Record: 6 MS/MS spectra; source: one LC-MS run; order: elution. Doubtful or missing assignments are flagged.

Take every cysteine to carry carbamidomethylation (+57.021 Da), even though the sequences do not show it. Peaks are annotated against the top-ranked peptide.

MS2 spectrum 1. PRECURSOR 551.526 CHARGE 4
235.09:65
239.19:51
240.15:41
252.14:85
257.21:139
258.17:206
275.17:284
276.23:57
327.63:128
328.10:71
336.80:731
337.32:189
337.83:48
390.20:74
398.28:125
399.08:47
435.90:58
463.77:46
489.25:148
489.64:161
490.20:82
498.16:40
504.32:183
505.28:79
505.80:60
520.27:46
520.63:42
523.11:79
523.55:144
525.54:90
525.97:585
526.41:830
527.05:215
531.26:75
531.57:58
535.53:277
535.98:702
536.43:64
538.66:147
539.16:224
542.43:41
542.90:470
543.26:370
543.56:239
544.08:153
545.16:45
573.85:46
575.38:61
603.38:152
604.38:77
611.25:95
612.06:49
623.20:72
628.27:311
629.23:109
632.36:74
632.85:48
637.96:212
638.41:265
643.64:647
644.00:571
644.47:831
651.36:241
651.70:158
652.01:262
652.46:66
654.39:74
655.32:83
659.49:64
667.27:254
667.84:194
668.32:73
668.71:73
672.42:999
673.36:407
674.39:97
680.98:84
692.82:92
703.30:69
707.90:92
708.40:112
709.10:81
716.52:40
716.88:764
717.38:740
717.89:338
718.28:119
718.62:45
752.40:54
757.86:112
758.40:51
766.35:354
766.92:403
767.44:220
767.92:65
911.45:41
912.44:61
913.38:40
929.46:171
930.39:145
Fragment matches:
- y2+ +QK, 275.17
- y3+ +N[Deamidated], 390.20
- y5+ +GK, 575.38
- y6+ +P, 672.42
- y6++, 336.80
- y10++, 573.85
- y11++ +K, 637.96
- y14+++ +TSI, 526.41
- b2+ +NH, 252.14
- b6+, 628.27
- b9+ +TSI, 929.46
- b12++ +KFE, 667.27
- b13++ +V, 716.88
- b14++ +V, 766.35
- b18+++, 644.00
- y2-NH3+, 258.17
- b2-NH3+, 235.09
- b6-NH3+, 611.25
- b9-H2O+, 911.45
- y2-H2O+ or b5++, 257.21
- b6-NH3+ isotope, 612.06
- b6+ isotope, 629.23
- y6+ isotope, 673.36
Candidate: NHGM[Oxidation]GDTSIKFEVVPGKN[Deamidated]QK (prob. 80%) / NHGM[Oxidation]GDTSIKFEVVPGKNQ[Deamidated]K (prob. 10%) / NH[Oxidation]GMGDTSIKFEVVPGKN[Deamidated]QK (prob. 5%)
The fragments leave the site open.

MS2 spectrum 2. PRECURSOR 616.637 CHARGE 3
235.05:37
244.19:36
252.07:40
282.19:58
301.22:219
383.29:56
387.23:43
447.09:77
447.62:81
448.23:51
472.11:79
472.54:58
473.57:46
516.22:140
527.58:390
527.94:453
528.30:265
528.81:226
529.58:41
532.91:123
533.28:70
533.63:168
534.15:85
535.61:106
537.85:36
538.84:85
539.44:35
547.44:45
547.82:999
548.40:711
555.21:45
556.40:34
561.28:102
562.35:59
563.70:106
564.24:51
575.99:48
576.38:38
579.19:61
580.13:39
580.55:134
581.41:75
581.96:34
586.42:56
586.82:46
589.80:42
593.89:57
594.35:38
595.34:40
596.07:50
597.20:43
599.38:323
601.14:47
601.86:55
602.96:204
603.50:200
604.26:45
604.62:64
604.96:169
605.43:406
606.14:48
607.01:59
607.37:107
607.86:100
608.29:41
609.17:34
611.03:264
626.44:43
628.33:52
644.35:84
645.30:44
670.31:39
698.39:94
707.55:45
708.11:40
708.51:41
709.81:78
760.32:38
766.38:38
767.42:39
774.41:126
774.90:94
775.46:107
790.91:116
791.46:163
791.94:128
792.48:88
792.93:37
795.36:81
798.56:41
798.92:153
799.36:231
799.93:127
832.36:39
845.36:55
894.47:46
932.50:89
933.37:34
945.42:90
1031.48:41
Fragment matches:
- y3+ +PGK, 301.22
- y6+ +EVV, 628.33
- y11++, 602.96
- y15++, 799.36
- b2+ +NH, 252.07
- b4+ +GM[Dioxidation], 472.11
- b6+ +GD, 644.35
- b8+ +TS, 832.36
- b9+ +I, 945.42
- b14++, 774.41
- b10-H2O++, 528.30
- b6+ isotope, 645.30
Candidate: NHGM[Dioxidation]GDTSIKFEVVPGK (prob. 85%)
Mods: dioxidation on M4
Formula: C79H126N22O27S
Theoretical neutral mass: 1846.8883 Da
Share of listed intensity explained: 14%

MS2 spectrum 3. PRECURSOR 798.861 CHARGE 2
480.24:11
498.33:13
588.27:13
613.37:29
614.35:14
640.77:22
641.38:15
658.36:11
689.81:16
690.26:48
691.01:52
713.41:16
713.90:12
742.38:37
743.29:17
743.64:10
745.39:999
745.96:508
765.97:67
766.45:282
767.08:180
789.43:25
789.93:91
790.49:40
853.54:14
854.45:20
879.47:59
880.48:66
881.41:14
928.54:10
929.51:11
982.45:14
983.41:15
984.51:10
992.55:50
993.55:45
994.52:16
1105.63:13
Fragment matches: -
Candidate: unassigned

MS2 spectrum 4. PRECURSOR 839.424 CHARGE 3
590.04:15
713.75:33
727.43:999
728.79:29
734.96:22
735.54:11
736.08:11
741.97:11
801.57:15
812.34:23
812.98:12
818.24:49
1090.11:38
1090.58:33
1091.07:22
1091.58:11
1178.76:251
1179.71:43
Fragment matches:
- a7+, 812.34
Candidate: QTQQRPTDM[Oxidation]SALN[Deamidated]NLFGPQKPK (prob. 15%) / QTQQRPTDM[Oxidation]SALNN[Deamidated]LFGPQKPK (prob. 15%) / QTQ[Deamidated]QRPTDM[Oxidation]SALNNLFGPQKPK (prob. 5%) / QTQQ[Deamidated]RPTDM[Oxidation]SALNNLFGPQKPK (prob. 5%)
The fragments leave the site open.

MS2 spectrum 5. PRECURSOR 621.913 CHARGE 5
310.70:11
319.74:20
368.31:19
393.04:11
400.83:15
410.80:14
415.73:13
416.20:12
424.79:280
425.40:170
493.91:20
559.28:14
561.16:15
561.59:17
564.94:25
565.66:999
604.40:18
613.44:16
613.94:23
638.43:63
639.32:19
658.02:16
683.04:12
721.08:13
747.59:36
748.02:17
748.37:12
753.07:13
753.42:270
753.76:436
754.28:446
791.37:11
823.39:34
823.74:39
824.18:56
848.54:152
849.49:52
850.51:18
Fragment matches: -
Candidate: unknown

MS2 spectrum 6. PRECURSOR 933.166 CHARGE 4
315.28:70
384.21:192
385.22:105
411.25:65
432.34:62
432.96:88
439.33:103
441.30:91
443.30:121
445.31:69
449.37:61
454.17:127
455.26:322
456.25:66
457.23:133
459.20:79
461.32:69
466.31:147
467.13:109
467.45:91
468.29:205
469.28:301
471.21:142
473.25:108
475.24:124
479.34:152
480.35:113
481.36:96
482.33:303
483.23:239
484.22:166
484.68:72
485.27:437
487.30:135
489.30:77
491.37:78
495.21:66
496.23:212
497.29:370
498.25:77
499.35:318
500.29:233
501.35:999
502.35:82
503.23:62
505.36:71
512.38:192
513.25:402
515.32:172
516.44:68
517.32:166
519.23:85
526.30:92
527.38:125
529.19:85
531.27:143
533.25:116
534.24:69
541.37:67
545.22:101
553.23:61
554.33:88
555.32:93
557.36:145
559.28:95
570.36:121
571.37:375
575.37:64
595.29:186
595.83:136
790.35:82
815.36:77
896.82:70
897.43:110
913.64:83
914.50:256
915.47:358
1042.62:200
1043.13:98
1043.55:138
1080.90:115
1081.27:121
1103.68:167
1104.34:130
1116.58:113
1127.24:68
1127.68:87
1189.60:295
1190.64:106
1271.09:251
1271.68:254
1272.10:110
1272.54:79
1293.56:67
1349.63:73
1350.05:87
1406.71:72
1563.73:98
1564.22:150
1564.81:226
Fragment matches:
- y4+, 491.37
- y7+ +EGL, 790.35
- y22++, 1271.09
- b7+, 815.36
- b9+ +LN, 1042.62
- b10+ +F, 1189.60
- b10++, 595.29
- b23++, 1350.05
- b27++, 1563.73
- y4-H2O+, 473.25
- b4-H2O+, 468.29
- b4-NH3+, 469.28
- b10+ isotope, 1190.64
Candidate: DRVDEEALNFPYEDDFDNDVDALLEEGLCAP[Oxidation]K (prob. 20%) / DRVDEEALNFP[Oxidation]YEDDFDNDVDALLEEGLCAPK (prob. 5%)
The fragments leave the site open.

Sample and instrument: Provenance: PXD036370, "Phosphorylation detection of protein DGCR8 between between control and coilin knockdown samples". The sample was taken from Homo sapiens. Sample details: material: DGCR8 protein gel band; genotype: control; extract: in-gel tryptic digest. The peptides come from proteins digested with trypsin. Which instrument and fragmentation? Orbitrap Fusion and CID. Fragment m/z values are accurate only to about 0.5.